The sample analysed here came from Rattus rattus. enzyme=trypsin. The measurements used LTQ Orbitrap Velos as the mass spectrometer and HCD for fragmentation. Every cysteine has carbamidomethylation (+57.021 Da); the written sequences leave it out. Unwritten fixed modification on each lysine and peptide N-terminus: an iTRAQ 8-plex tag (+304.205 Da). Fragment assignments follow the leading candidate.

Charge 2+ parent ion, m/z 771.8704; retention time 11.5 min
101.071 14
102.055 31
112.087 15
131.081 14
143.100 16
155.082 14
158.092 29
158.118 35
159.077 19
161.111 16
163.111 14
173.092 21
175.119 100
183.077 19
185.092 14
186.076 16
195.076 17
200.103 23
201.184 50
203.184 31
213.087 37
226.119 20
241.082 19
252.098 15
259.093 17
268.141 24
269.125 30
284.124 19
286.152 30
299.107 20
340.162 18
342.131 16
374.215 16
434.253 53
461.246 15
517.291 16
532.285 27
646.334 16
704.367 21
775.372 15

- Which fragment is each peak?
  y1 (175.119), y3 (374.215), y4 (461.246), y5 (532.285), y7 (704.367), b1 (434.253), y1-NH3 (158.092), y2-NH3 (286.152), b2-CH4SO (517.291), b3-CH4SO (646.334), b4-CH4SO (775.372), imm Q (101.071), imm E (102.055), imm R-NH3 (112.087)

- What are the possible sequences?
  EM[Oxidation]EEATASAQR, secure

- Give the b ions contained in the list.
  b1.

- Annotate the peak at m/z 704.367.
  Assignment for m/z 704.367: y7, i.e. the last 7 residues (ATASAQR), charge 1+.

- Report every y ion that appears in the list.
  y1, y3, y4, y5 and y7.